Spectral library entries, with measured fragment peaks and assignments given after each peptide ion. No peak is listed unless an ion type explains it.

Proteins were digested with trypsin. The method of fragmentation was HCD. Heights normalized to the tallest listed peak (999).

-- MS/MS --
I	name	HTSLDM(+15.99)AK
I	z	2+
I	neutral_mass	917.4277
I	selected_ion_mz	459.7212
147.112 | 632 <y1>
218.149 | 214 <y2>
221.103 | 175 <b2-H2O>
239.114 | 680 <b2>
301.187 | 568 <y3-CH4SO>
365.185 | 136 <y3>
427.722 | 469 <p-CH4SO++>
450.716 | 594 <p-H2O++>
536.242 | 188 <b5-H2O>
554.255 | 525 <b5>
616.330 | 845 <y6-CH4SO>
680.326 | 497 <y6>
717.374 | 999 <y7-CH4SO>
772.334 | 172 <b7>
781.378 | 680 <y7>
Match confidence: 99%

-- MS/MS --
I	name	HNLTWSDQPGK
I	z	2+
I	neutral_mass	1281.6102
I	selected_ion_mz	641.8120
147.113 | 188 <y1>
155.081 | 27 <internal PG>
159.091 | 44 <imm(W)>
186.124 | 99 <y2-H2O>
200.138 | 16 <internal NL-CO>
203.066 | 22 <internal SD>
204.134 | 344 <y2>
215.139 | 20 <internal LT>
224.114 | 38 <a2>
228.134 | 41 <internal NL>
235.082 | 139 <b2-NH3>
252.108 | 777 <b2>
283.176 | 110 <y3-H2O>
301.187 | 999 <y3>
329.183 | 39 <internal NLT>
347.182 | 265 <b3-H2O>
365.194 | 151 <b3>
411.236 | 159 <y4-H2O>
412.219 | 367 <y4-NH3>
429.246 | 94 <y4>
448.232 | 96 <b4-H2O>
466.243 | 136 <b4>
517.201 | 30 <internal WSDQ>
631.308 | 93 <y6>
633.302 | 121 <p-NH3++>
652.323 | 49 <b5>
739.348 | 29 <b6>
817.387 | 161 <y7>
836.360 | 73 <b7-H2O>
854.379 | 201 <b7>
918.431 | 232 <y8>
965.418 | 92 <b8-NH3>
982.438 | 225 <b8>
1031.513 | 214 <y9>
1128.548 | 34 <y10-NH3>
1145.545 | 206 <y10>
1146.546 | 207 <y10 M+1>
Match confidence: 99%

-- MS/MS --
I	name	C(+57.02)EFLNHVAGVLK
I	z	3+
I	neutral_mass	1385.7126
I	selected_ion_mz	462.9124
147.112 | 999 <y1>
244.165 | 152 <y5++>
260.197 | 618 <y2>
262.085 | 339 <a2>
290.079 | 152 <b2>
362.229 | 89 <y7++>
419.245 | 107 <y8++>
437.150 | 106 <b3>
450.703 | 97 <b7++>
475.792 | 94 <y9++>
487.324 | 365 <y5>
605.342 | 118 <y11-NH3++>
837.495 | 104 <y8>
Match confidence: 99%

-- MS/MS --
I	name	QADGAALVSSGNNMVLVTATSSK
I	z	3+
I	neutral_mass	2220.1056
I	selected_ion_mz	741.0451
147.113 | 54 <y1>
157.134 | 40 <internal AL-CO>
172.108 | 29 <a2>
183.076 | 33 <b2-NH3>
185.128 | 83 <internal AL>
185.164 | 85 <internal LV-CO>
200.103 | 140 <b2>
201.123 | 96 <internal VT>
213.160 | 116 <internal LV>
229.093 | 51 <internal NN>
234.144 | 117 <y2>
244.092 | 53 <internal ADG>
286.113 | 34 <internal GNN>
297.120 | 44 <b3-H2O>
313.187 | 104 <internal GAAL>
315.130 | 140 <b3>
321.177 | 191 <y3>
355.125 | 198 <b4-NH3>
422.224 | 268 <y4>
425.179 | 34 <b5-H2O>
426.162 | 338 <b5-NH3>
493.259 | 211 <y5>
496.217 | 133 <b6-H2O>
497.199 | 377 <b6-NH3>
514.223 | 166 <b6>
594.308 | 682 <y6>
599.318 | 37 <a7>
609.299 | 196 <b7-H2O>
610.288 | 209 <b7-NH3>
627.310 | 211 <b7>
675.371 | 53 <y7-H2O>
693.378 | 551 <y7>
708.367 | 197 <b8-H2O>
726.371 | 213 <b8>
806.460 | 999 <y8>
905.529 | 646 <y9>
1036.568 | 222 <y10>
1150.613 | 118 <y11>
1495.738 | 49 <y15>
Match confidence: 99%

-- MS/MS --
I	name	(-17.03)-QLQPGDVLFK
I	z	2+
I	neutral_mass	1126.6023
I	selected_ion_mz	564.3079
147.113 | 143 <y1>
155.081 | 16 <internal PG>
197.128 | 476 <a2>
207.113 | 47 <b2-H2O>
213.159 | 15 <internal VL>
225.123 | 364 <b2>
233.163 | 14 <internal LF-CO>
242.151 | 110 <internal LQ>
261.160 | 11 <internal LF>
270.108 | 373 <internal PGD>
272.124 | 69 <internal GDV>
276.169 | 22 <y2-H2O>
294.181 | 197 <y2>
325.187 | 22 <a3>
353.182 | 291 <b3>
369.177 | 327 <internal PGDV>
385.208 | 18 <internal GDVL>
388.221 | 256 <y7++>
407.266 | 142 <y3>
443.245 | 54 <y8-H2O++>
482.261 | 225 <internal PGDVL>
506.334 | 130 <y4>
621.363 | 55 <y5>
629.330 | 96 <internal PGDVLF>
678.383 | 175 <y6>
757.424 | 53 <y7-H2O>
775.434 | 999 <y7>
886.464 | 40 <y8-NH3>
Match confidence: 99%